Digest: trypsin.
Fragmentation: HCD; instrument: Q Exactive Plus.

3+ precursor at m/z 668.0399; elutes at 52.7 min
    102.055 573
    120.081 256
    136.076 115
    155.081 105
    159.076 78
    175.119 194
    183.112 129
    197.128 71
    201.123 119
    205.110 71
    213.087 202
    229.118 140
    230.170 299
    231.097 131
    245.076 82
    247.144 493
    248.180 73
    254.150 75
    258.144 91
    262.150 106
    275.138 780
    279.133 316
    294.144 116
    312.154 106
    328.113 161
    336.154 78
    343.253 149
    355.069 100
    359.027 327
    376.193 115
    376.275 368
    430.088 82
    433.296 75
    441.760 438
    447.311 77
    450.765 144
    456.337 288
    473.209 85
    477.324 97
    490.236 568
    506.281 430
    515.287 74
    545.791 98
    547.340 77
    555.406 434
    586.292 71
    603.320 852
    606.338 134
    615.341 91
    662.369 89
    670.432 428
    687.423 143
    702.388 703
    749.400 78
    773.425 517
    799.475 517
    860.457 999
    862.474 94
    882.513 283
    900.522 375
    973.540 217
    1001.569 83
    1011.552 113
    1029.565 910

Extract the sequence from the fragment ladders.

The neutral mass is 2001.098 Da for the 3+ precursor at m/z 668.0399.

y ions: C-terminus first, starting mass water plus a proton (19.018):
y1 175.119: +156.101 = R
y2 262.150: +87.031 = S
y3 376.193: +114.043 = N
y4 490.236: +114.043 = N
y5 603.320: +113.084 = L/I
y6 702.388: +99.068 = V
y7 773.425: +71.037 = A
y8 860.457: +87.032 = S
y9 973.540: +113.083 = L/I
Mass difference, last y ion to MH+: 1028.57 = an unread stretch

b series, read from the N-terminus, beginning at a proton (1.007):
b1 343.253: +342.246 = L/I with the terminal +229.16
b2 456.337: +113.084 = L/I
b3 555.406: +99.069 = V
b4 670.432: +115.026 = D
b5 799.475: +129.043 = E
b6 900.522: +101.047 = T
b7 1029.565: +129.043 = E

The peptide that matches is [+229.1629]-LIVDETEISAVLNNSR, with a calculated mass of 2001.095 Da. Note that the steps do not separate L from I.

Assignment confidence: firm, 99%
Peak identities: imm. E = 102.06 | internal SA = 159.08 | y1 = 175.12 | internal IS-H2O = 183.11 | internal IS = 201.12 | internal ET-H2O = 213.09 | intact tag = 230.17 | internal ET = 231.10 | internal DE = 245.08 | internal SAV = 258.14 | y2 = 262.15 | b1 = 343.25 | y3 = 376.19 | b2 = 456.34 | y4-NH3 = 473.21 | y4 = 490.24 | b3 = 555.41 | y5-NH3 = 586.29 | y5 = 603.32 | p-NH3^3 = 662.37 | b4 = 670.43 | y6 = 702.39 | y7 = 773.43 | b5 = 799.48 | y8 = 860.46 | b6-H2O = 882.51 | b6 = 900.52 | y9 = 973.54 | a7 = 1001.57 | b7-H2O = 1011.55 | b7 = 1029.57